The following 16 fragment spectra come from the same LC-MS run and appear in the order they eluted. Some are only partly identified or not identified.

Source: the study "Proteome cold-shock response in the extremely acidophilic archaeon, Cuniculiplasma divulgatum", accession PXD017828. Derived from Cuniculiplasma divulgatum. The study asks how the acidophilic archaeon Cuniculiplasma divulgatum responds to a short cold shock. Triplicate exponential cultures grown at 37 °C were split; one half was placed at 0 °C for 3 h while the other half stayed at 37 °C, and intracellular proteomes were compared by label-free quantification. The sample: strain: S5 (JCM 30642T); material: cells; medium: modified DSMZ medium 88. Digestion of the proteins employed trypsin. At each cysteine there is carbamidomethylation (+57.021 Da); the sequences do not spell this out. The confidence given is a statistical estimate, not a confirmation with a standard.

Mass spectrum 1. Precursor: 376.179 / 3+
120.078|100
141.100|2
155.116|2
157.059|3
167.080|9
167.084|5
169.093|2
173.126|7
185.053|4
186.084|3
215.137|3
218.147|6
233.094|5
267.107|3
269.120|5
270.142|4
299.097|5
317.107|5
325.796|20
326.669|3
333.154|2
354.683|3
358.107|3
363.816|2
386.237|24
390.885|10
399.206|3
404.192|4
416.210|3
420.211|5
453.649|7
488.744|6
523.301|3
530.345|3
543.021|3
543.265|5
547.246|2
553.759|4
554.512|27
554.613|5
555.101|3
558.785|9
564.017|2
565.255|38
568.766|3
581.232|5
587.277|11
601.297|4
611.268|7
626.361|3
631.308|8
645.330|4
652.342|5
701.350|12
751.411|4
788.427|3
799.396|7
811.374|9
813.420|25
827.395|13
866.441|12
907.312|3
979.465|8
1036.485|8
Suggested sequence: EMDVEHPAAK (90%)
Peak identities: 218.147 y(2); 386.237 y(4); 523.301 y(5); 652.342 y(6); 326.669 y(6)^2; 751.411 y(7); 866.441 y(8); 979.465 y(9)-H2O; 358.107 b(3)-H2O; 233.094 a(2)

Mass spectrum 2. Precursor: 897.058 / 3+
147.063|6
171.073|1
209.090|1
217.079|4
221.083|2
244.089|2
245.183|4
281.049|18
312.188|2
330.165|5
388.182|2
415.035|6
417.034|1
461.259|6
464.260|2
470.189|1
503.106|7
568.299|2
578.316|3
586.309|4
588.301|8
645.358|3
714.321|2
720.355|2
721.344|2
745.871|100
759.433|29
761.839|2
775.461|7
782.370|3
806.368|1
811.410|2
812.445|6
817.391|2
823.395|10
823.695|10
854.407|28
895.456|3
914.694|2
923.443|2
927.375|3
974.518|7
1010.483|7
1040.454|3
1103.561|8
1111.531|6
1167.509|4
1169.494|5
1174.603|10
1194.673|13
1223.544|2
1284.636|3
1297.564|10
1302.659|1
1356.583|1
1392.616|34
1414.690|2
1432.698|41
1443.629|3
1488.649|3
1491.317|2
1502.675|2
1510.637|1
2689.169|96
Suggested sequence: NEPEAQEEIEQPQDETTESQTEK (90%)
Peak identities: 721.344 y(6); 923.443 y(8); 1167.509 y(10); 1392.616 y(12); 1223.544 y(21)^2; 244.089 b(2); 470.189 b(4); 927.375 b(8); 1040.454 b(9); 1169.494 b(10); 1297.564 b(11); 1502.675 y(13)-H2O; 2689.169 precursor

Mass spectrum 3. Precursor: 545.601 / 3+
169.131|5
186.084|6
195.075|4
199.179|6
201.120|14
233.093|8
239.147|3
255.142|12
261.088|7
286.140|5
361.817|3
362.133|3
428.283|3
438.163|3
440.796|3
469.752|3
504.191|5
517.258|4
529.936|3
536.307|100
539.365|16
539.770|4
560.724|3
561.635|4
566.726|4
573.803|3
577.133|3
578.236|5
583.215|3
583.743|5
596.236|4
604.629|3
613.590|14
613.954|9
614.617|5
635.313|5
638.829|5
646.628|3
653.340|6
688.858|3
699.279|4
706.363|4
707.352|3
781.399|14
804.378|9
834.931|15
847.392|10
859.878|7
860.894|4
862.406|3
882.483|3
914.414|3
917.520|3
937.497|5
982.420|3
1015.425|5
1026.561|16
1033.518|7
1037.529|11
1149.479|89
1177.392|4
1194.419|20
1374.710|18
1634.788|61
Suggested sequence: MEVELTKEEEIER (90%)
Peak identities: 804.378 y(6); 1033.518 y(8); 517.258 y(8)^2; 573.803 y(9)^2; 1374.710 y(11); 261.088 b(2); 233.093 a(2); 1634.788 precursor

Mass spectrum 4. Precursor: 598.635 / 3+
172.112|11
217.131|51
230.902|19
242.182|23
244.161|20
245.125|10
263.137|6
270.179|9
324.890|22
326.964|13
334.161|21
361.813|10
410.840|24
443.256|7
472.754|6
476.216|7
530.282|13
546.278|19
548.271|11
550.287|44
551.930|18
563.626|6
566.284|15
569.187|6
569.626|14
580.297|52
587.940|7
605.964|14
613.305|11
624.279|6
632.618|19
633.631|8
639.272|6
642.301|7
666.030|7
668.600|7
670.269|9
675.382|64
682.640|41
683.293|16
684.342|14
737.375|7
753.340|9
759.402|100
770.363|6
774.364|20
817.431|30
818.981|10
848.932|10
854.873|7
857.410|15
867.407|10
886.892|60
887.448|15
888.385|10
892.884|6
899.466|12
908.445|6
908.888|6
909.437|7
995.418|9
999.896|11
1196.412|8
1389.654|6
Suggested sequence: DKNTVYSVIEDSPAQK (60%)
Peak identities: 443.256 y(4); 774.364 y(7); 887.448 y(8); 566.284 b(10)-H2O^2

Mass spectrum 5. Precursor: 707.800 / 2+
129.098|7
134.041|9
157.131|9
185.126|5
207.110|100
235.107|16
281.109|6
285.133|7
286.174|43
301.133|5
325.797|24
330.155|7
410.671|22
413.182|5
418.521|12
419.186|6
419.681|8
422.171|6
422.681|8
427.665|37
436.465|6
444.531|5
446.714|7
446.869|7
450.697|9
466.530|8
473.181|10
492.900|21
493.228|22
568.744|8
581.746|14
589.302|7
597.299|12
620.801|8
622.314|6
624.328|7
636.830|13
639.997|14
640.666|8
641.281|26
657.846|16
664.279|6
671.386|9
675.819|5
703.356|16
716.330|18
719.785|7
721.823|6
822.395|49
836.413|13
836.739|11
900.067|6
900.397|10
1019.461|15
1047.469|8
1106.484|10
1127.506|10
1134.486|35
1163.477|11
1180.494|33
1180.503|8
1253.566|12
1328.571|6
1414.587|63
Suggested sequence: SFEDKFHNEFD (90%)
Peak identities: 281.109 y(2); 1180.494 y(9); 664.279 y(10)^2; 235.107 b(2); 1134.486 b(9); 641.281 b(10)^2; 1163.477 y(9)-NH3; 581.746 y(9)-H2O^2; 207.110 a(2); 1106.484 a(9); 1414.587 precursor

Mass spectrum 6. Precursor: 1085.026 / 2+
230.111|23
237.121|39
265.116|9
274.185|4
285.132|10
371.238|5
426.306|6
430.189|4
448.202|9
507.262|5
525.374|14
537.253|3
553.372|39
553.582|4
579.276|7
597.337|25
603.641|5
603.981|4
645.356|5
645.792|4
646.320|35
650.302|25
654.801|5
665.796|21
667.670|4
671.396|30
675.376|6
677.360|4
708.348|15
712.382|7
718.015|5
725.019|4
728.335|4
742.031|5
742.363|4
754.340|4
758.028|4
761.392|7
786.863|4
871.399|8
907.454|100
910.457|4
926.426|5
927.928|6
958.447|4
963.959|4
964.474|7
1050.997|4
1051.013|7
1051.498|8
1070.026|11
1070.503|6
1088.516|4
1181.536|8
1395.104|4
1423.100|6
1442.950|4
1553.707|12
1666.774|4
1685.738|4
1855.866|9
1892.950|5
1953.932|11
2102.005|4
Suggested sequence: EIPLYNQDLDENQPEPVR (90%)
Peak identities: 274.185 y(2); 371.238 y(3); 597.337 y(5); 1553.707 y(13); 963.959 y(16)^2

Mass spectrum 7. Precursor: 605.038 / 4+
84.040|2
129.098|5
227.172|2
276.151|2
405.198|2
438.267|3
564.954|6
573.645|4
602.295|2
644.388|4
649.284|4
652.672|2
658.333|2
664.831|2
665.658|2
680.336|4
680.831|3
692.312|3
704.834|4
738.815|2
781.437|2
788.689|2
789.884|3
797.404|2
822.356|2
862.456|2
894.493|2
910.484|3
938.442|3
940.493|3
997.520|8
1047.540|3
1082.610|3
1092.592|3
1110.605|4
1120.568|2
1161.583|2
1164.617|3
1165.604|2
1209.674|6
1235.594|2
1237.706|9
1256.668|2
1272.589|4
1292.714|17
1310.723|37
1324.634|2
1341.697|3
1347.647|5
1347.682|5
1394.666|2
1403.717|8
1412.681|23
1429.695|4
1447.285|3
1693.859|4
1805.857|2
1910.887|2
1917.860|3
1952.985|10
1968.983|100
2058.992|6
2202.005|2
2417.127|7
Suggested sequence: KSPEIDQNHLMDLGFTEDEAK (60%)
Peak identities: 692.312 y(6); 2202.005 y(19); 704.834 b(12)^2; 789.884 b(14)^2; 822.356 y(7)-NH3; 2417.127 precursor

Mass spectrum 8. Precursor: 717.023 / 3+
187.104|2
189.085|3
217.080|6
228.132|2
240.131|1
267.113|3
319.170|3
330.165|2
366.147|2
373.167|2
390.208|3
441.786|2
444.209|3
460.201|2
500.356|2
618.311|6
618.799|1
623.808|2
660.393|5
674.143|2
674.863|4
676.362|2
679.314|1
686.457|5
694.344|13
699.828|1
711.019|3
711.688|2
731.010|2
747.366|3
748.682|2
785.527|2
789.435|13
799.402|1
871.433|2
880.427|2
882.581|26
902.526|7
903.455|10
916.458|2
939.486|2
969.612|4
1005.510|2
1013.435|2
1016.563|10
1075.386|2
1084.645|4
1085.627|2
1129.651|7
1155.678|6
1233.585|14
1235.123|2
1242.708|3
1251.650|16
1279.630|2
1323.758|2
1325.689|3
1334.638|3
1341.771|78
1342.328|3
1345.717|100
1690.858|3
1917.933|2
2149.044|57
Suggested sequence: VEGGGATGGLAFQTGVEEVASGR (90%)
Peak identities: 319.170 y(3); 390.208 y(4); 618.311 y(6); 747.366 y(7); 903.455 y(9); 1279.630 y(12); 799.402 b(10); 1917.933 b(21); 711.019 precursor-H2O^3; 2149.044 precursor

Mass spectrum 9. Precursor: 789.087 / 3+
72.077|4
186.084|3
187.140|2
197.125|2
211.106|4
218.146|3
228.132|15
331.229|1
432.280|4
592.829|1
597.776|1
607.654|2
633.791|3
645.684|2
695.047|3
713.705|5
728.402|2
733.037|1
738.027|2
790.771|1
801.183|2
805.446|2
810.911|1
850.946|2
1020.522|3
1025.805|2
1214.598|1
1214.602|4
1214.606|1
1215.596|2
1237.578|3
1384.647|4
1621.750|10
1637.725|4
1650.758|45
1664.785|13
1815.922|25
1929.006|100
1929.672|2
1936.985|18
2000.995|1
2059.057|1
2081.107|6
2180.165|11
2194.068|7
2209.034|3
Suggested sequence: GQVFLGHVTLVPEIGREEEQK (60%)
Peak identities: 1214.602 y(10); 2081.107 y(18); 2180.165 y(19); 1215.596 y(10) 13C

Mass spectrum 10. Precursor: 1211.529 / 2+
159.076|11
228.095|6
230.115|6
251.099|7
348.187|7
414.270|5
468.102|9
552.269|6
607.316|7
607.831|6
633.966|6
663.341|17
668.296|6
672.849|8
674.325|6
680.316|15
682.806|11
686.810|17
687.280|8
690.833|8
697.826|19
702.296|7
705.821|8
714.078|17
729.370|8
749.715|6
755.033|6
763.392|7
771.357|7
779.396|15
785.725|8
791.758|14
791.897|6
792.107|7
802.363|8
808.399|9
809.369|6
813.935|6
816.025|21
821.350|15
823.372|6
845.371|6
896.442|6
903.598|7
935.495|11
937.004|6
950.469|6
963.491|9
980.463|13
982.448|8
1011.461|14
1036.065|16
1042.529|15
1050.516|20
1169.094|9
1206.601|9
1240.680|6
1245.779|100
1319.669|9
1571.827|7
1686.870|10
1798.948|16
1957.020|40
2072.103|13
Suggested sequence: EDYLQQSAFDDVDQFCSLNK (60%)
Peak identities: 896.442 y(7); 1011.461 y(8); 823.372 y(14)^2

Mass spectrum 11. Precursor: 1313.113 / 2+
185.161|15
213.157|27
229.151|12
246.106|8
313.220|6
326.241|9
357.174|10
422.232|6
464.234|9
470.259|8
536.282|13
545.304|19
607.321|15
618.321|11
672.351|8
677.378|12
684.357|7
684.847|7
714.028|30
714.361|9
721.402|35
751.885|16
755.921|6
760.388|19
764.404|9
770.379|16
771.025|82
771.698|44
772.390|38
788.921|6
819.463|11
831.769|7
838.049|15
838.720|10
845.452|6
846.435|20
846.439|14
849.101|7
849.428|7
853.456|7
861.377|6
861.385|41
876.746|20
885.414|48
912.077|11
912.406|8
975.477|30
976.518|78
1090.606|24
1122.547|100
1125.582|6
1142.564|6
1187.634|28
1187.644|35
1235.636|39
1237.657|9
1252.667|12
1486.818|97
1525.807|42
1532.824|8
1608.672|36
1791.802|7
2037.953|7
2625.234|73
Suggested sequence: ADVAITFSVLPEESDSDLNQMSEK (60%)
Peak identities: 849.428 y(7); 1608.672 y(14); 861.377 y(15)^2; 357.174 b(4); 470.259 b(5)

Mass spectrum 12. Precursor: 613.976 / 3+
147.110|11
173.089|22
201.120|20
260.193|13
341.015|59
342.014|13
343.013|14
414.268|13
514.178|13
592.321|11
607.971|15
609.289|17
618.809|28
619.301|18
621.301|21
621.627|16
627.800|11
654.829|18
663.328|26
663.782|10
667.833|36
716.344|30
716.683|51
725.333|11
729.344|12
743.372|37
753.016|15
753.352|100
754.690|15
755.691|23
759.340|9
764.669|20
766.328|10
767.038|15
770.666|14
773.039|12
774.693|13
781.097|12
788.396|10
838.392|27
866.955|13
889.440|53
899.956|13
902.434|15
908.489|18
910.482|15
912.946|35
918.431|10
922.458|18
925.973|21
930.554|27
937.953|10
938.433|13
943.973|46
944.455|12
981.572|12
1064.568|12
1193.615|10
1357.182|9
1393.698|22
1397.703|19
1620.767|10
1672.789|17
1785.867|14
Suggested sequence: EIAEGFELLTQGEFEK (90%)
Peak identities: 147.110 y(1); 609.289 y(5); 838.392 y(7); 1064.568 y(9); 1193.615 y(10); 1397.703 y(12); 889.440 b(8); 607.971 precursor-H2O^3

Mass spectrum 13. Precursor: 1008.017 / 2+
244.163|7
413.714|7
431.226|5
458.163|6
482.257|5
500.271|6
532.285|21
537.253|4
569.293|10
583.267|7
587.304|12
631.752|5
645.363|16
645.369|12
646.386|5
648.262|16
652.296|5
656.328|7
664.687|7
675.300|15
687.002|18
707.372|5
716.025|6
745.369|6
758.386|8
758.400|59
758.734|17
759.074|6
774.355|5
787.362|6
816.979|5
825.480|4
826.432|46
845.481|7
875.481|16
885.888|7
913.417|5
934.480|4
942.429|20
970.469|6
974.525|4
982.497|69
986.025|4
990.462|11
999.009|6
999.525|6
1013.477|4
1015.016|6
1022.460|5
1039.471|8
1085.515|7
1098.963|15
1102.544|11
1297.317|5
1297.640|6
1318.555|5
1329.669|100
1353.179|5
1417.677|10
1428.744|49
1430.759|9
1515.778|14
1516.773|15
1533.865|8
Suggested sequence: GLESLSPDEIESLIQQTR (90%)
Peak identities: 532.285 y(4); 645.369 y(5); 845.481 y(7); 974.525 y(8); 1428.744 y(12); 1515.778 y(13); 758.386 y(13)^2; 500.271 b(5); 587.304 b(6); 482.257 b(5)-H2O; 569.293 b(6)-H2O; 999.009 precursor-H2O^2; 1516.773 y(13) 13C

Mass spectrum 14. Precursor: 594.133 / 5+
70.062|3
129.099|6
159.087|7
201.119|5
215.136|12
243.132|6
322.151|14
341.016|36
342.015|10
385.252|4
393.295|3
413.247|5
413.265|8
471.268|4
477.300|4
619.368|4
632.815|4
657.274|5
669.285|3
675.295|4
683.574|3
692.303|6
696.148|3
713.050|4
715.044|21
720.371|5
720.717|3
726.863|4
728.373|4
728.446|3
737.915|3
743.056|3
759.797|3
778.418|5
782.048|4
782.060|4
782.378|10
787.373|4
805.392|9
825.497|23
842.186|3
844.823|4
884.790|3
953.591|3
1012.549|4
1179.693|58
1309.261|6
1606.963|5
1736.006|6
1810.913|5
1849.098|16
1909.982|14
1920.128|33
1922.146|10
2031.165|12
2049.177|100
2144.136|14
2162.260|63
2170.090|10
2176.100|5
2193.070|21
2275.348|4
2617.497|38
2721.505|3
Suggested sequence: WYSGPTLLEALESLKVPEKPTNKPLR (99%)
Peak identities: 385.252 y(3); 728.446 y(6); 825.497 y(7); 413.247 y(7)^2; 953.591 y(8); 477.300 y(8)^2; 1179.693 y(10); 1606.963 y(14); 1736.006 y(15); 1849.098 y(16); 1920.128 y(17); 2049.177 y(18); 2162.260 y(19); 2275.348 y(20); 2617.497 y(24); 1309.261 y(24)^2; 692.303 b(6); 805.392 b(7); 2031.165 y(18)-H2O; 787.373 b(7)-H2O; 322.151 a(2); 243.132 int. LE

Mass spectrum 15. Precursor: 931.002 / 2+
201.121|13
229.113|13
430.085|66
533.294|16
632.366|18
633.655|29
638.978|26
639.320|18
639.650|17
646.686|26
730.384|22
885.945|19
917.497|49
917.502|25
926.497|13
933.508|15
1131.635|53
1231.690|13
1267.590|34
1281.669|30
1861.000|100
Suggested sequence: IGLTDMVTLGEVVSDAIK (60%)
Peak identities: 533.294 y(5); 632.366 y(6); 917.497 y(9); 1131.635 y(11); 730.384 b(7); 926.497 b(9)-H2O; 1861.000 precursor

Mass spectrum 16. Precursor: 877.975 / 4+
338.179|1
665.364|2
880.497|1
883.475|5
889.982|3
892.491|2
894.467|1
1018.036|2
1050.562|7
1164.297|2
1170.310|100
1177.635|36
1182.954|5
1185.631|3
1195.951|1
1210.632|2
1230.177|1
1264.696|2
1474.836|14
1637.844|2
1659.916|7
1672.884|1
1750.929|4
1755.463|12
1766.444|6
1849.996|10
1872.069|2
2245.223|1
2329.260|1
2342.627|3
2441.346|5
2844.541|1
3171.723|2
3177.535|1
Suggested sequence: AGIVGETDPLTGVAENIIVGQPITLGTGAVDLVYR (90%)
Peak identities: 665.364 y(5); 892.491 y(8); 1050.562 y(10); 1264.696 y(12); 1474.836 y(14); 1659.916 y(16); 1872.069 y(18); 1210.632 b(13); 1637.844 b(17); 1750.929 b(18); 1849.996 b(19); 2245.223 b(23); 2844.541 b(30); 3171.723 b(33); 2441.346 b(25)-H2O; 1170.310 precursor^3